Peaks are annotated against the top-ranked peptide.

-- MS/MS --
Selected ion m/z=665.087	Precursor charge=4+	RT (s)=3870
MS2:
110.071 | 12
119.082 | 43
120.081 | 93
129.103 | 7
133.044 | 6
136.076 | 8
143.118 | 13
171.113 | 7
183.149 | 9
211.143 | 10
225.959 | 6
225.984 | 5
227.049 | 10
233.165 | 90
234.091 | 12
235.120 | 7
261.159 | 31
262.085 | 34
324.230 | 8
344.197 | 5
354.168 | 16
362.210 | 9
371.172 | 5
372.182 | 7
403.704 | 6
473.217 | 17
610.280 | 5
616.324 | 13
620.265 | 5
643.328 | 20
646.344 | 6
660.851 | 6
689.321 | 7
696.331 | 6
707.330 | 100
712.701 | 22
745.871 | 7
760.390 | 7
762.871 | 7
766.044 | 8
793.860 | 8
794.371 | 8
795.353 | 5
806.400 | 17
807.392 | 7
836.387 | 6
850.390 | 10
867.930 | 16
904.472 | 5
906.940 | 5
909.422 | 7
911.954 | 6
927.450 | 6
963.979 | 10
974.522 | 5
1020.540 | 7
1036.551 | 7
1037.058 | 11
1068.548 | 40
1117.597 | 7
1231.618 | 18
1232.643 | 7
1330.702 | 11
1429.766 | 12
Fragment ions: 473.22 = y_4, 610.28 = y_5 +H, 707.33 = y_6 +P, 354.17 = y_6^2, 806.40 = y_7 +V, 403.70 = y_7^2, 793.86 = y_14^2, 850.39 = y_15^2 +L, 906.94 = y_16^2 +I, 1068.55 = y_19^2 +PLL, 712.70 = y_19^3, 766.04 = y_20^3 +C[Carbamidomethyl], 261.16 = b_2 +FL, 362.21 = b_3 +T, 171.11 = y_2-18, 643.33 = y_6-64, 1036.55 = y_19-64^2, 344.20 = b_3-18, 867.93 = b_15-18^2, 233.17 = a_2, 183.15 = internal PL-28, 211.14 = internal PL, 234.09 = internal TC[Carbamidomethyl]-28, 235.12 = internal PH, 262.09 = internal TC[Carbamidomethyl], 324.23 = internal PLL, 371.17 = internal C[Carbamidomethyl]PL, 110.07 = Imm-H, 120.08 = Imm-F, 133.04 = Imm-C(cam), 1037.06 = y_19-64^2+i
Peptide: FLTC[Carbamidomethyl]PLLILHAEDDNVVPHHM[Oxidation]GL [0.90]
Modifications: carbamidomethylation on C4 and oxidation on M21
Formula: C119H185N31O34S2
Bonds covered: 10 of 22
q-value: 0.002
Observed mass: 2656.319 Da
Specificity: one end was not made by the enzyme
Residues whose order the peaks leave open: F1-L2, P5-L7, H10-V16, H20-L23

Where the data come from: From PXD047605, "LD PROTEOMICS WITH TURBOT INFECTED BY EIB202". Taxonomy: Scophthalmus maximus. Turbot were injected intraperitoneally with PBS, live Edwardsiella piscicida EIB202, or inactivated EIB202 to test how immune stimulation changes the liver lipid droplet proteome. Liver lipid droplets were isolated 48 hours after injection and analysed by label-free quantitative proteomics. Experimental condition: material: liver lipid droplets; time: 48 hours post-injection; treatment: PBS injection (control). Proteolysis: trypsin. The measurements used Q Exactive HF as the mass spectrometer and HCD for fragmentation.